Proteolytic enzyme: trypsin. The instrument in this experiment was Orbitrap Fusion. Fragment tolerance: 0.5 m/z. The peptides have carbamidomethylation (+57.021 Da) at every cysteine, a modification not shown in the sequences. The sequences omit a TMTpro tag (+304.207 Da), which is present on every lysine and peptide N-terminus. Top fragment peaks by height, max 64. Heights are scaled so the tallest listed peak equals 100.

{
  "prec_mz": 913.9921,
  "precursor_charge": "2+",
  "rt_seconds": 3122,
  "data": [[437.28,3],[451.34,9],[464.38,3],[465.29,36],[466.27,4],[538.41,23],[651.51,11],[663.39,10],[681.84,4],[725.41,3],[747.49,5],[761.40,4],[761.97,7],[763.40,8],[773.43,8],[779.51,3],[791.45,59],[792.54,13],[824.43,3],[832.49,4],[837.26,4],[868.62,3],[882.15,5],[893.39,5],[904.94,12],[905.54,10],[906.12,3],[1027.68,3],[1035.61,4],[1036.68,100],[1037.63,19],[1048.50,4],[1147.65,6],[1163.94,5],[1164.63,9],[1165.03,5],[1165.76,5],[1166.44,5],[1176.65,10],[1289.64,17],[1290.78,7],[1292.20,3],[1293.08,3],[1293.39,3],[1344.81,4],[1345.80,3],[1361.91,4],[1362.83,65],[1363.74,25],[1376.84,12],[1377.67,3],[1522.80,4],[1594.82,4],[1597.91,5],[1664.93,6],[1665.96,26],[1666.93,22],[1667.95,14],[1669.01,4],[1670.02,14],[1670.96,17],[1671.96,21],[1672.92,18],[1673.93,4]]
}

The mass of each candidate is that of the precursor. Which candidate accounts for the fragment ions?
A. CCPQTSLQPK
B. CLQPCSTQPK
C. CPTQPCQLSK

Answer: C, CPTQPCQLSK.

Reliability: 0.99
Labelled peaks: 451.34: y1, 538.41: y2, 651.51: y3, 779.51: y4, 1036.68: y6, 1164.63: y7, 1362.83: y9, 681.84: y9 2+, 465.29: b1, 663.39: b3, 791.45: b4, 1048.50: b6, 1176.65: b7, 1289.64: b8, 1376.84: b9, 1147.65: y7-NH3, 1344.81: y9-H2O, 773.43: b4-H2O, 437.28: a1, 763.40: a4, 904.94: p-H2O 2+, 466.27: b1 iso1, 792.54: b4 iso1, 1037.63: y6 iso1, 1290.78: b8 iso1, 1363.74: y9 iso1, 1377.67: b9 iso1